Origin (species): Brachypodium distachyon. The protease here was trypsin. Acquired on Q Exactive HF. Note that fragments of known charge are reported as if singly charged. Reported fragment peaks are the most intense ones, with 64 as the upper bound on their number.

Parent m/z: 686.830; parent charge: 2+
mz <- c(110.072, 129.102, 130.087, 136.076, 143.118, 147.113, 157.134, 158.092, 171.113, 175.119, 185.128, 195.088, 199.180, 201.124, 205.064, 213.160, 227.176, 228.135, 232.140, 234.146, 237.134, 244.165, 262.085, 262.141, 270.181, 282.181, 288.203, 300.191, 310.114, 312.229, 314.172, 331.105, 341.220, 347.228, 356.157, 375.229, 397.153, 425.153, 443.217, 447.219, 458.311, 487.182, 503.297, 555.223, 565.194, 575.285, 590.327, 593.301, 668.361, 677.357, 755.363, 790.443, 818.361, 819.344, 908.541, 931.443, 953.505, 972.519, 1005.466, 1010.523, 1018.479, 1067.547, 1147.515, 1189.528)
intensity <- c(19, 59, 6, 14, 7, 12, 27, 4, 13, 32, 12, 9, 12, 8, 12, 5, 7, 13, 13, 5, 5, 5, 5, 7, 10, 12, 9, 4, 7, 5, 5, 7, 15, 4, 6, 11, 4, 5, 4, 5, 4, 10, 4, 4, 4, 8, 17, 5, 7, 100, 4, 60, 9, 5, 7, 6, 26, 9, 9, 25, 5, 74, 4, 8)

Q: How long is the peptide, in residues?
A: The peptide has 13 residues.

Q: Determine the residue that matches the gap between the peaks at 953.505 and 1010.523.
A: The separation is 57.018, consistent with glycine (G) at residue mass 57.021.

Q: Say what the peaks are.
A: 136.076 is imm Y, 158.092 is y1-NH3, 175.119 is y1, 201.124 is int IS, 205.064 is int M(+15.99)G, 262.085 is int M(+15.99)GG, 356.157 is b5-CH4SO, 503.297 is y4, 590.327 is y5, 677.357 is y6, 790.443 is y7, 953.505 is y8, 1010.523 is y9, 1067.547 is y10

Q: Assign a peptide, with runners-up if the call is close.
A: ASM(+15.99)GGYISSQTVR
Posterior probability: 99%
Competing matches: none in contention

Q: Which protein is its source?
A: Proteasome subunit beta (LOC100836232, I1H0Z3), residues 78 to 90.

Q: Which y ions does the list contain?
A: y1, y4, y5, y6, y7, y8, y9 and y10.

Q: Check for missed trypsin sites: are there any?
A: The peptide contains none.